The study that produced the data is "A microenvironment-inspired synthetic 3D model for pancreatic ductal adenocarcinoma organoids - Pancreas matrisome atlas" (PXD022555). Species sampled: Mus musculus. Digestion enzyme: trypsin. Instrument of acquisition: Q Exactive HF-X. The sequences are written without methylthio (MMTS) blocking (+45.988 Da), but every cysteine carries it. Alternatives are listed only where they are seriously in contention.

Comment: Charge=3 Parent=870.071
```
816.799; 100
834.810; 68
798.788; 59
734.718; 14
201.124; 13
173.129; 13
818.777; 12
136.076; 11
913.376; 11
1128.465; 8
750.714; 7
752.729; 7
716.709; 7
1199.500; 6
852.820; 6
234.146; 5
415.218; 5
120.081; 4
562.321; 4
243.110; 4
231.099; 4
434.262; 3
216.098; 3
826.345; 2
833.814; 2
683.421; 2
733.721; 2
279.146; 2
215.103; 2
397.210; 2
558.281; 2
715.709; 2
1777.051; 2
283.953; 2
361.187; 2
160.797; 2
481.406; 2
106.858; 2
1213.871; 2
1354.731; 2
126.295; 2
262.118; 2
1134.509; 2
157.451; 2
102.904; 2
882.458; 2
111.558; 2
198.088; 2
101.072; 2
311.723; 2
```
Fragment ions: y2 = 234.146, y4 = 434.262, y6 = 562.321, y8 = 826.345, y9 = 913.376, y11 = 1128.465, y12 = 1199.500, b2 = 201.124, b4 = 415.218, b4-18 = 397.210, a2 = 173.129, internal GAS-18 = 198.088, internal GAS = 216.098, internal VFN = 361.187, Q immonium = 101.072, F immonium = 120.081, Y immonium = 136.076
Best match: SIVDITEVFNQYASQSCDGASLSK
ID confidence: 90%
Runners-up: nothing close
PTMs: only the fixed ones | Explained intensity: 23% | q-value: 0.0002 | From protein: Trichohyalin (Tchh, A0A0B4J1F9) | Protein positions: 7-30 | Protein's organism: Mus musculus | Precursor neutral mass: 2607.191 Da | Order not fixed by the main ion series: S1-I2, V3-D4, I5-Y12, S14-Q15, C17-D18, G19-A20, S21-L22, S23-K24